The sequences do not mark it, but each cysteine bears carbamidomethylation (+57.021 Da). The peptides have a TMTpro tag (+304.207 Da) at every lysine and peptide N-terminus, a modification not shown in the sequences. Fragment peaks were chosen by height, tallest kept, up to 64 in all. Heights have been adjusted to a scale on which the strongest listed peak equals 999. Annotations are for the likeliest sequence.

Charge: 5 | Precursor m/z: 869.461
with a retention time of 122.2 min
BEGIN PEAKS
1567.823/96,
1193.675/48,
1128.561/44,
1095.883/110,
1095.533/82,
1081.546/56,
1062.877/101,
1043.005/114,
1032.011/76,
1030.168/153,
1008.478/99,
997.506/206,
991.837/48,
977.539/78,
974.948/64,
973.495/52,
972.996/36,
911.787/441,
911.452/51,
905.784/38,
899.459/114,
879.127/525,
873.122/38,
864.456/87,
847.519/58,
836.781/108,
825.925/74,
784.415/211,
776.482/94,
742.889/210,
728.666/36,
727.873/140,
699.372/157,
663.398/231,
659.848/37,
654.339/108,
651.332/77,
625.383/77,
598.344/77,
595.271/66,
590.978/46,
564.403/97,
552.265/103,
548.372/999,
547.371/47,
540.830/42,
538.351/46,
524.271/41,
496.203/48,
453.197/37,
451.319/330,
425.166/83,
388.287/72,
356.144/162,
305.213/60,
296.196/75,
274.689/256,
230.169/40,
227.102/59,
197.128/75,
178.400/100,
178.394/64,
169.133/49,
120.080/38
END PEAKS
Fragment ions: y1+ +K 451.319; y2+ +P 548.372; y2++ 274.689; y3+ +D 663.398; y4+ +L 776.482; y5+ +A 847.519; b4++ 540.830; b5++ +D 598.344; b7++ +SD 699.372; b8++ +S 742.889; b15+++ 911.787; b18+++ +PEE 1030.168; b20+++ +PV 1095.533; b21+++ +V 1128.561; b10-H3PO4++ 825.925; b11-H3PO4++ 899.459; b12-H3PO4++ 972.996; int PV-CO 169.133; int PV 197.128; int PE 227.102; int PVV 296.196; int PEE 356.144; int PEEP 453.197; int PEEPV 552.265; int PEEPVV 651.332; immonium F 120.080; intact tag 305.213; b12-H3PO4++ isotope 973.495
Peptide: KLDDDSDSPS[+79.9663]FFEEKPEEPVVLALDPK
Confidence in the match: leaning, 75%
Alternative assignments: KLDDDSDS[+79.9663]PSFFEEKPEEPVVLALDPK (doubtful, 20%)
Too few site-determining ions to place the modification firmly.
Protein: Activity-dependent neuroprotector homeobox protein (ADNP, Q9H2P0); Position in protein: 731-757; Organism: Homo sapiens

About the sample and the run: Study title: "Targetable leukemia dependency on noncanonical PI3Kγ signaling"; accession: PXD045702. The material is from Homo sapiens. Recorded for this sample: extract: phosphopeptide enrichment (Fe-NTA). Proteins were proteolysed with trypsin. Fragment spectra were generated by HCD and measured on Orbitrap Fusion Lumos.